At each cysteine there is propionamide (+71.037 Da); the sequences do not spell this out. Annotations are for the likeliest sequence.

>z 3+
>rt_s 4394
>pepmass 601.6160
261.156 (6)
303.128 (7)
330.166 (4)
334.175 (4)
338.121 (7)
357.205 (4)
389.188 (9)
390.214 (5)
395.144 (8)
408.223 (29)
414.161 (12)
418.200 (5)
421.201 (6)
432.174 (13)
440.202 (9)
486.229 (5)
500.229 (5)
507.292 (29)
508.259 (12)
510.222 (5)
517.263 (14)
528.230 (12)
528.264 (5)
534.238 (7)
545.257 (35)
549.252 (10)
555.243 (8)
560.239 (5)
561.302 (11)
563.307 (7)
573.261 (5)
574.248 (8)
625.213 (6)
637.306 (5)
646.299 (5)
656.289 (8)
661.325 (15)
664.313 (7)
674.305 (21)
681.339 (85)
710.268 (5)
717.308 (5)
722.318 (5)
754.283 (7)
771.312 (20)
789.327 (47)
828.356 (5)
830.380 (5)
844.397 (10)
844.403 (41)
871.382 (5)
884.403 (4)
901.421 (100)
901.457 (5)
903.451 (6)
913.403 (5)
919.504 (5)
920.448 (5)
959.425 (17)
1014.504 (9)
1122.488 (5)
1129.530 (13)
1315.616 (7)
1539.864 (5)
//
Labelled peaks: 261.156 -> y2, 408.223 -> y3, 507.292 -> y4, 681.339 -> y5, 844.403 -> y6, 901.421 -> y7, 1014.504 -> y8, 1129.530 -> y9, 432.174 -> b4, 545.257 -> b5, 674.305 -> b6, 789.327 -> b7, 959.425 -> b9, 1122.488 -> b10, 390.214 -> y3-H2O, 664.313 -> y5-NH3, 414.161 -> b4-H2O, 528.230 -> b5-NH3, 656.289 -> b6-H2O, 771.312 -> b7-H2O, 884.403 -> b8-H2O, 517.263 -> a5, 334.175 -> internal LGY
Putative peptide: TDSQLEDLGYCVFNK (prob. 99%)
Modified residues: only the fixed ones | Calculated mass: 1801.8193 Da | Explained intensity: 67% | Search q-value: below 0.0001 | From protein: Microtubule-associated protein 2 (MAP2, P11137) | Protein positions: 860-874 | Observed mass: 1801.826 Da

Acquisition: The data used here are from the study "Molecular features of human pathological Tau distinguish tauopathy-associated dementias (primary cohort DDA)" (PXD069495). Organism of origin: Homo sapiens. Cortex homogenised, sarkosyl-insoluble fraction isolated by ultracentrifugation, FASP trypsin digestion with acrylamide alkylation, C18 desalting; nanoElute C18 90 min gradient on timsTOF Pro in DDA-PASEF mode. The digestion used trypsin. Instrument: timsTOF Pro.